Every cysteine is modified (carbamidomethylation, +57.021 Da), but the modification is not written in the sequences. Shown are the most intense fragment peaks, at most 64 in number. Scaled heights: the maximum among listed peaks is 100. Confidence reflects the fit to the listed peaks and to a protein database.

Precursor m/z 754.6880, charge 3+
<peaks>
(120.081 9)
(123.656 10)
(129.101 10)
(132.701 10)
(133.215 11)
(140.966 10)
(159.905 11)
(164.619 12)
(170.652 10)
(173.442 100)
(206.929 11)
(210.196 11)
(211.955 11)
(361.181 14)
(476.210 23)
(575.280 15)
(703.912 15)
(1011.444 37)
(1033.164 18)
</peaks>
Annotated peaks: y3 at 361.18, y4 at 476.21, y5 at 575.28, y9 at 1011.44
Likeliest peptide: GELEHIDSVSAIGSEYVN[+0.9840]GER [0.60]; alternatively other [0.40]

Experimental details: Derived from Mus musculus. The sample: material: testis lysate; treatment: SLX/SLXL1 antibody immunoprecipitation. Proteins were digested with trypsin. Spectra were acquired by HCD fragmentation.